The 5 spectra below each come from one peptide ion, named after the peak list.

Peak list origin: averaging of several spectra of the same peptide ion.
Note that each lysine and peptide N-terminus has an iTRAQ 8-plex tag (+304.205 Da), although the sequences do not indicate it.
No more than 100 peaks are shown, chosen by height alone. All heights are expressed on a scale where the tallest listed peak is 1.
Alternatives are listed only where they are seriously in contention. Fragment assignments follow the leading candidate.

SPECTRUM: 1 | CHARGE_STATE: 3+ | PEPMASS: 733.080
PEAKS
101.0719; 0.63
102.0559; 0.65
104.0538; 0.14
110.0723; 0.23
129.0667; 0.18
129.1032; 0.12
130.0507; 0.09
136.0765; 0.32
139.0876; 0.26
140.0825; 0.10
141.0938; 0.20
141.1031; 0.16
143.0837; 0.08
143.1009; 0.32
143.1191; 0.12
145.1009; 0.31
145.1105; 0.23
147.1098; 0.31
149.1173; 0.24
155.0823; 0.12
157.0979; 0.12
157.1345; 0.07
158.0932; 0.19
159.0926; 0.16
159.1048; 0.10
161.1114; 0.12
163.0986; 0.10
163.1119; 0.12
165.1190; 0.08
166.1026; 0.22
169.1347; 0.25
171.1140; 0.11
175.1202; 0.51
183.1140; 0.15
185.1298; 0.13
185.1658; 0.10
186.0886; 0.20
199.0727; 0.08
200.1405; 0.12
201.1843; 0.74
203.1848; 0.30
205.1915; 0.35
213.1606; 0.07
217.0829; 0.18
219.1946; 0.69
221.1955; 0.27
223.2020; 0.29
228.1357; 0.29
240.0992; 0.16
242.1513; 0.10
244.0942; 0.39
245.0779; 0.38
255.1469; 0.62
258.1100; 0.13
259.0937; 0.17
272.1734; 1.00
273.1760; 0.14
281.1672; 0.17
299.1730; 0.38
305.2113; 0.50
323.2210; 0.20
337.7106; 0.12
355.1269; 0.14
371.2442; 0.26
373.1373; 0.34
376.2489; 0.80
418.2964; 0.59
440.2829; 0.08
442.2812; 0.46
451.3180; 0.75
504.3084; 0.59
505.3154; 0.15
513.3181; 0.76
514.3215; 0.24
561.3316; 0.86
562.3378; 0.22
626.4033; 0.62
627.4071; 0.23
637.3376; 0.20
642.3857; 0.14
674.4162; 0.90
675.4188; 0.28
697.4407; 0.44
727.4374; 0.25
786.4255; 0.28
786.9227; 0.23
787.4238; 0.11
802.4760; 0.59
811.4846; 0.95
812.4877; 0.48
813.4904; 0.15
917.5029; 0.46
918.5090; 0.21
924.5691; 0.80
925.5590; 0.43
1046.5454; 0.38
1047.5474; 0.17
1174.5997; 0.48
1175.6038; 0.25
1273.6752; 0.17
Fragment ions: 175.1202 y1 +R, 272.1734 y2 +P, 371.2442 y3 +V, 442.2812 y4 +A, 513.3181 y5 +A, 626.4033 y6 +L, 697.4407 y7 +A, 811.4846 y8 +N, 924.5691 y9 +L, 376.2489 b1 +A, 504.3084 b2 +Q, 561.3316 b3 +G, 674.4162 b4 +I, 802.4760 b5 +Q, 917.5029 b6 +D, 1046.5454 b7 +E, 1174.5997 b8 +Q, 1273.6752 b9 +V, 158.0932 y1-NH3, 255.1469 y2-NH3, 143.0837 int. AA, 143.1191 int. GI-CO, 157.1345 int. AL-CO, 171.1140 int. GI, 185.1298 int. AL, 185.1658 int. VL-CO, 186.0886 int. QG, 200.1405 int. QV-CO, 213.1606 int. VL, 217.0829 int. DE-CO, 228.1357 int. QV, 240.0992 int. EQ-H2O, 242.1513 int. IQ, 244.0942 int. QD, 245.0779 int. DE, 258.1100 int. EQ, 299.1730 int. QGI, 355.1269 int. QDE-H2O, 373.1373 int. QDE, 101.0719 imm Q, 102.0559 imm E, 305.2113 whole tag, 273.1760 y2 iso1, 505.3154 b2 iso1, 514.3215 y5 iso1, 562.3378 b3 iso1, 627.4071 y6 iso1, 675.4188 b4 iso1, 812.4877 y8 iso1, 813.4904 y8 iso2, 918.5090 b6 iso1, 925.5590 y9 iso1, 1047.5474 b7 iso1, 1175.6038 b8 iso1
Sequence: AQGIQDEQVLNALAAVPR - secure, 99%
PTMs: only the fixed ones; Backbone bonds with an ion: 17 of 17; Source protein: Protein-L-isoaspartate O-methyltransferase (pcm, P0A7A5)

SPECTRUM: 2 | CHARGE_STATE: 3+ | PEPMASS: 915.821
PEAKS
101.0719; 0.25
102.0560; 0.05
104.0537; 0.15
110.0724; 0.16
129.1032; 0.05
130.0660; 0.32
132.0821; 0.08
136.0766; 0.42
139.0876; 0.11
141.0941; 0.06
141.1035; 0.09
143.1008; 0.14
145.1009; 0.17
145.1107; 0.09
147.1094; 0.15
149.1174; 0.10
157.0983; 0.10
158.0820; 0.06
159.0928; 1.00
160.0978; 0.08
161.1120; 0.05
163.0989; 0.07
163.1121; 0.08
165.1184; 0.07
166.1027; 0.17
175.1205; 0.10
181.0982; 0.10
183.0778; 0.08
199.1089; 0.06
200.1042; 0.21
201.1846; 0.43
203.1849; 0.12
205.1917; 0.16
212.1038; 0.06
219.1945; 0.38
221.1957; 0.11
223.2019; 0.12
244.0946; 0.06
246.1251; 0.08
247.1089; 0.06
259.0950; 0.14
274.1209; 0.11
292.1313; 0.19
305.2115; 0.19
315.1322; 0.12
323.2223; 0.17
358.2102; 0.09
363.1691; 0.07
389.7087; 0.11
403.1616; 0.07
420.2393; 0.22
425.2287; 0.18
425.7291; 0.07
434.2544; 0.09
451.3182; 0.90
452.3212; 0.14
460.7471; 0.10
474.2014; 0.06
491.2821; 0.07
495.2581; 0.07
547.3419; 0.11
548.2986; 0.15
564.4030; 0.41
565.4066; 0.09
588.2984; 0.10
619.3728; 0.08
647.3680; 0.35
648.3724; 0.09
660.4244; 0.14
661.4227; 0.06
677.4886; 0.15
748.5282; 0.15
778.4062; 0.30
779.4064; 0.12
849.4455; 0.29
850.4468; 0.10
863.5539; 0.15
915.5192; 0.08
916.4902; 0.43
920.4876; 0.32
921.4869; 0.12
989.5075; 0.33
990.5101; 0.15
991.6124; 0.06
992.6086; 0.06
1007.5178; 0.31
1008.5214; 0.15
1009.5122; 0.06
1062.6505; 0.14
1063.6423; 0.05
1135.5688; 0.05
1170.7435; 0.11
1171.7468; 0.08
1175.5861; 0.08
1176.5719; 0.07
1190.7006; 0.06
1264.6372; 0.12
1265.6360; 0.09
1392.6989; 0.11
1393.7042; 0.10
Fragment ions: 451.3182 y1 +K, 564.4030 y2 +I, 677.4886 y3 +L, 748.5282 y4 +A, 863.5539 y5 +D, 991.6124 y6 +Q, 1062.6505 y7 +A, 1190.7006 y8 +Q, 420.2393 b1 +D, 491.2821 b2 +A, 548.2986 b3 +G, 647.3680 b4 +V, 778.4062 b5 +M, 849.4455 b6 +A, 920.4876 b7 +A, 1007.5178 b8 +S, 1264.6372 b10 +WA, 1392.6989 b11 +Q, 989.5075 b8-H2O, 1175.5861 b9-H2O, 619.3728 a4, 129.1032 int. GV-CO, 157.0983 int. GV, 200.1042 int. AQ, 244.0946 int. QD, 246.1251 int. SW-CO, 274.1209 int. SW, 292.1313 int. QY, 315.1322 int. AQD, 363.1691 int. AQY, 101.0719 imm Q, 104.0537 imm M, 136.0766 imm Y, 159.0928 imm W, 305.2115 whole tag, 160.0978 imm W iso1, 452.3212 y1 iso1, 565.4066 y2 iso1, 648.3724 b4 iso1, 779.4064 b5 iso1, 850.4468 b6 iso1, 921.4869 b7 iso1, 990.5101 b8-H2O iso1, 992.6086 y6 iso1, 1008.5214 b8 iso1, 1009.5122 b8 iso2, 1063.6423 y7 iso1, 1176.5719 b9-H2O iso1, 1265.6360 b10 iso1, 1393.7042 b11 iso1
Sequence: DAGVMAASWAQYQAQDALIK - secure, 99%
PTMs: only the fixed ones; Backbone bonds with an ion: 18 of 19; Source protein: Phosphoenolpyruvate carboxylase (ppc, P00864)

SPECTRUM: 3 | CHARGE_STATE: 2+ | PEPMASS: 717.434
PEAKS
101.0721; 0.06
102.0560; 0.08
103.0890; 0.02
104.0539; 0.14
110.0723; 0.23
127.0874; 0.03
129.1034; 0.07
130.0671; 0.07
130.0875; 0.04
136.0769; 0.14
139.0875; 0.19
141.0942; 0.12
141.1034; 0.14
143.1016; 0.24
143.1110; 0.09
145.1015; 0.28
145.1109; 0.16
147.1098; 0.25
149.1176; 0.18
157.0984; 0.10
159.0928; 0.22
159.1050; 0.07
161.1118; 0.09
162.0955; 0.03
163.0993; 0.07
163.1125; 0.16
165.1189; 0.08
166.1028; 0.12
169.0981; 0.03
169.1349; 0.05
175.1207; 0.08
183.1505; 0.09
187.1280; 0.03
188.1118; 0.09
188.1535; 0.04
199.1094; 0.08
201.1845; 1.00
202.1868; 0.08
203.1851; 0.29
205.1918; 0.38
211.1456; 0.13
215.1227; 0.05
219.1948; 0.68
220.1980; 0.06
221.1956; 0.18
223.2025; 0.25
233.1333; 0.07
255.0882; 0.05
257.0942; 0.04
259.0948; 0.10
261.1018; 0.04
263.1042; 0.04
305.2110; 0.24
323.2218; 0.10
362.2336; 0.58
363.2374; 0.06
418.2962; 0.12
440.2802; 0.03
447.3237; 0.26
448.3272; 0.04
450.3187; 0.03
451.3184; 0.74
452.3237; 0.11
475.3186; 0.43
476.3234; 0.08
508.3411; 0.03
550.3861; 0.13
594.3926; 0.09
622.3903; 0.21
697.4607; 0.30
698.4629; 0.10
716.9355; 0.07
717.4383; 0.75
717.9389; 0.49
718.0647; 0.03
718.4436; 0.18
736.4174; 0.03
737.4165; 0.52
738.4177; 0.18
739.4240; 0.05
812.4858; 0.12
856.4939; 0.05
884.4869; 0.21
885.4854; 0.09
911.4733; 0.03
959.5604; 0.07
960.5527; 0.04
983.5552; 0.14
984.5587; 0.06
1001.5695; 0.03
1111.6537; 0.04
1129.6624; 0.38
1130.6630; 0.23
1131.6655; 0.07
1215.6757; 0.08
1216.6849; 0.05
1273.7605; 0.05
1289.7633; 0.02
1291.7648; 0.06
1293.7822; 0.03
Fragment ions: 451.3184 y1 +K, 550.3861 y2 +V, 697.4607 y3 +F, 812.4858 y4 +N[Deamidated], 959.5604 y5 +F, 362.2336 b1 +G, 475.3186 b2 +L, 622.3903 b3 +F, 737.4165 b4 +N[Deamidated], 884.4869 b5 +F, 983.5552 b6 +V, 447.3237 a2, 594.3926 a3, 856.4939 a5, 717.4383 prec 2+, 305.2110 whole tag, 363.2374 b1 iso1, 448.3272 a2 iso1, 452.3237 y1 iso1, 476.3234 b2 iso1, 698.4629 y3 iso1, 717.9389 prec 2+ iso1, 718.4436 prec 2+ iso2, 738.4177 b4 iso1, 739.4240 b4 iso2, 885.4854 b5 iso1, 960.5527 y5 iso1, 984.5587 b6 iso1
Sequence: GLFN[Deamidated]FVK - secure, 99%
PTMs: deamidation on N4; Backbone bonds with an ion: 6 of 6; Source protein: Potassium binding protein Kbp (kbp, P0ADE6)

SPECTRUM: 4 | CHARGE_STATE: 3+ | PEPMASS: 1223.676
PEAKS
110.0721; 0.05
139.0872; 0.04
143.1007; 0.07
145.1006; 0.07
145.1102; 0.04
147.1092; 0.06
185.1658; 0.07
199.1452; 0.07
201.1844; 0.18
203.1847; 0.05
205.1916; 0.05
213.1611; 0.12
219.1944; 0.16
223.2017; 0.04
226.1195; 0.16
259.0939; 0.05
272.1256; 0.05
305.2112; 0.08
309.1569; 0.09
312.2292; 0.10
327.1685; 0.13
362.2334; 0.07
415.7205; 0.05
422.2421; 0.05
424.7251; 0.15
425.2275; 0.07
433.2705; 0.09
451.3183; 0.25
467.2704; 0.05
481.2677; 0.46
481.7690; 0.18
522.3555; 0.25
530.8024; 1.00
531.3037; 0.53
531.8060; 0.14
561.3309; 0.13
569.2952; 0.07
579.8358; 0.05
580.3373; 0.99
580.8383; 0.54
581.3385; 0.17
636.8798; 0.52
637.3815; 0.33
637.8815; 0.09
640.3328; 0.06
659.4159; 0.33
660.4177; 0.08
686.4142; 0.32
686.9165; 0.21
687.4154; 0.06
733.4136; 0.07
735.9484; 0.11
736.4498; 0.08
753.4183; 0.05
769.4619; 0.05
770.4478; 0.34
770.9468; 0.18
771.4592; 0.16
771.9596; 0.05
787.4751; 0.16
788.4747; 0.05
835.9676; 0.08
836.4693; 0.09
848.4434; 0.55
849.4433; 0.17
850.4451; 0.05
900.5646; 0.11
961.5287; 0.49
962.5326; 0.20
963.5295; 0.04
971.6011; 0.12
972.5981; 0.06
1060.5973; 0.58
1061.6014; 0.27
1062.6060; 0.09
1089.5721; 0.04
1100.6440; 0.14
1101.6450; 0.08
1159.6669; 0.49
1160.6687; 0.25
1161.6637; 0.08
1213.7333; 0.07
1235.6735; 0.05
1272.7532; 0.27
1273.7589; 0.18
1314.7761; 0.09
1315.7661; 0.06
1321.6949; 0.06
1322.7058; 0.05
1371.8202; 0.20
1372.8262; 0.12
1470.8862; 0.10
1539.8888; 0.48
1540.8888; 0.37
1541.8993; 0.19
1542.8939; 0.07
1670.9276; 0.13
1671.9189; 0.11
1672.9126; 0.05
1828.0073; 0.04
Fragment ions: 451.3183 y1 +K, 522.3555 y2 +A, 659.4159 y3 +H, 787.4751 y4 +Q, 900.5646 y5 +I, 971.6011 y6 +A, 1100.6440 y7 +E, 1213.7333 y8 +I, 1314.7761 y9 +T, 1539.8888 y11 +PQ, 770.4478 y11 2+, 1670.9276 y12 +M, 835.9676 y12 2+, 362.2334 b1 +G, 433.2705 b2 +A, 561.3309 b3 +Q, 733.4136 b5 +AT, 848.4434 b6 +D, 961.5287 b7 +I, 1060.5973 b8 +V, 1159.6669 b9 +V, 1272.7532 b10 +L, 1371.8202 b11 +V, 1470.8862 b12 +V, 769.4619 y4-H2O, 185.1658 int. IV-CO, 199.1452 int. VV, 213.1611 int. IV, 226.1195 int. PQ, 272.1256 int. DGV, 309.1569 int. PQT-H2O, 312.2292 int. IVV, 327.1685 int. PQT, 569.2952 int. PQTIE, 640.3328 int. PQTIEA, 110.0721 imm H, 305.2112 whole tag, 660.4177 y3 iso1, 770.9468 y11 2+ iso1, 771.4592 y11 2+ iso2, 771.9596 y11 2+ iso3, 788.4747 y4 iso1, 836.4693 y12 2+ iso1, 849.4433 b6 iso1, 850.4451 b6 iso2, 962.5326 b7 iso1, 963.5295 b7 iso2, 972.5981 y6 iso1, 1061.6014 b8 iso1, 1062.6060 b8 iso2, 1101.6450 y7 iso1, 1160.6687 b9 iso1, 1161.6637 b9 iso2, 1273.7589 b10 iso1, 1315.7661 y9 iso1, 1372.8262 b11 iso1, 1540.8888 y11 iso1, 1541.8993 y11 iso2, 1542.8939 y11 iso3, 1671.9189 y12 iso1, 1672.9126 y12 iso2
Sequence: GAQATDIVVLVVAADDGVMPQTIEAIQHAK - secure, 99%
PTMs: only the fixed ones; Backbone bonds with an ion: 22 of 29; Source protein: Translation initiation factor IF-2 (infB, P0A705)

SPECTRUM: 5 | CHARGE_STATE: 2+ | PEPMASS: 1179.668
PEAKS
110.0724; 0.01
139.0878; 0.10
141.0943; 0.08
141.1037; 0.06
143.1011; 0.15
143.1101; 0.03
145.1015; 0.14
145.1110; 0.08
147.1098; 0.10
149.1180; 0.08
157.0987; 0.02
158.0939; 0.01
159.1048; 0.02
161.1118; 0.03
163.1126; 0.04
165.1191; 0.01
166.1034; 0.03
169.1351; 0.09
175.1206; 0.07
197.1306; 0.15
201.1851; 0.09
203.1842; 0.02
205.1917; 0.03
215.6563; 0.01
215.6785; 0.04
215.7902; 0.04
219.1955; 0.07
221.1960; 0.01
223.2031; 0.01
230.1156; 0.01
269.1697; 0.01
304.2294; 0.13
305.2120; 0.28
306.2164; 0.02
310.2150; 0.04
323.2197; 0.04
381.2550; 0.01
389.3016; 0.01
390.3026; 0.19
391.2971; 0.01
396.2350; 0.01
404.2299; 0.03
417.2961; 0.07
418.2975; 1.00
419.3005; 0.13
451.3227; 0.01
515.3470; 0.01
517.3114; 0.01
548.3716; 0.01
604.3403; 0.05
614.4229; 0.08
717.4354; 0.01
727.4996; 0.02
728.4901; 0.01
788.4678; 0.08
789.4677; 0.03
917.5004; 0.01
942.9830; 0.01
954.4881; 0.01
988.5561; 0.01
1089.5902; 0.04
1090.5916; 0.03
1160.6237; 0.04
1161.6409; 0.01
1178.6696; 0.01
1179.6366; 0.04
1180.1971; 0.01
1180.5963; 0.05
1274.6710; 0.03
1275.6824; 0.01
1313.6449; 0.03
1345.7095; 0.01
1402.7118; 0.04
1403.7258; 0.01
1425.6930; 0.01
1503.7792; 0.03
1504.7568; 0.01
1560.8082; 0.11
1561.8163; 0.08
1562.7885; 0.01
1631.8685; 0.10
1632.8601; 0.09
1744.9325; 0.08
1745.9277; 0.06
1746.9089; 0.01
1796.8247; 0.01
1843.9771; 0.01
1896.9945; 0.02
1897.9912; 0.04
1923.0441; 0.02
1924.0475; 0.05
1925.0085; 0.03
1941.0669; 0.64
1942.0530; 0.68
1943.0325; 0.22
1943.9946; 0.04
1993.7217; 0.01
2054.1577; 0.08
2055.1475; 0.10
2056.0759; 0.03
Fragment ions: 175.1206 y1 +R, 404.2299 y3 +TQ, 517.3114 y4 +L, 604.3403 y5 +S, 717.4354 y6 +I, 788.4678 y7 +A, 917.5004 y8 +E, 988.5561 y9 +A, 1089.5902 y10 +T, 1160.6237 y11 +A, 1274.6710 y12 +N, 1345.7095 y13 +A, 1402.7118 y14 +G, 1503.7792 y15 +T, 1560.8082 y16 +G, 1631.8685 y17 +A, 1744.9325 y18 +I, 1843.9771 y19 +V, 1941.0669 y20 +P, 418.2975 b1 +I, 515.3470 b2 +P, 614.4229 b3 +V, 727.4996 b4 +I, 158.0939 y1-NH3, 1923.0441 y20-H2O, 1924.0475 y20-NH3, 390.3026 a1, 169.1351 int. PV-CO, 197.1306 int. PV, 230.1156 int. TQ, 310.2150 int. PVI, 381.2550 int. PVIA, 305.2120 whole tag, 306.2164 whole tag iso1, 419.3005 b1 iso1, 789.4677 y7 iso1, 1090.5916 y10 iso1, 1161.6409 y11 iso1, 1275.6824 y12 iso1, 1403.7258 y14 iso1, 1561.8163 y16 iso1, 1632.8601 y17 iso1, 1745.9277 y18 iso1, 1746.9089 y18 iso2, 1942.0530 y20 iso1, 1943.0325 y20 iso2
Sequence: IPVIAGTGANATAEAISLTQR - secure, 99%
PTMs: only the fixed ones; Backbone bonds with an ion: 19 of 20; Source protein: 4-hydroxy-tetrahydrodipicolinate synthase (dapA, P0A6L2)

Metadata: Sample organism: Escherichia coli. Fragment ions were generated by HCD.